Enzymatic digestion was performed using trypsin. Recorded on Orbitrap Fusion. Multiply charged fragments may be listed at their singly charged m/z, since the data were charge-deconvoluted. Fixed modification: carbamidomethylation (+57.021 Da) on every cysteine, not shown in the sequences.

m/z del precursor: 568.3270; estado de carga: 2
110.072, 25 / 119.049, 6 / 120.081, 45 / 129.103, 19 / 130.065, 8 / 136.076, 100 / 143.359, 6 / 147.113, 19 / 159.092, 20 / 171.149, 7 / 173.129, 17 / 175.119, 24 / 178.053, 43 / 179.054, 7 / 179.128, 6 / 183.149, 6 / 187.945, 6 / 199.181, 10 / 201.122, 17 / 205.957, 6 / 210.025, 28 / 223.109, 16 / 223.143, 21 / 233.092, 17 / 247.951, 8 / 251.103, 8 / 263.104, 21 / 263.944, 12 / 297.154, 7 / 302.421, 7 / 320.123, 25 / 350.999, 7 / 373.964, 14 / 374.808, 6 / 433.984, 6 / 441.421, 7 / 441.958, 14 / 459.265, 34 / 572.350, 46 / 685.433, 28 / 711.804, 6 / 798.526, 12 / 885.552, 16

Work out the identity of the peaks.
ion	m/z
y1 +R	175.119
y4 +GNI	459.265
y5 +L	572.350
y6 +I	685.433
y7 +L	798.526
y8 +S	885.552
b2 +YS	251.103
b2-H2O	233.092
b3-H2O	320.123
a2	223.109
int SL-CO	173.129
int SL	201.122
imm Y	136.076

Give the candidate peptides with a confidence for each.
YSSLILGNIR (0.99)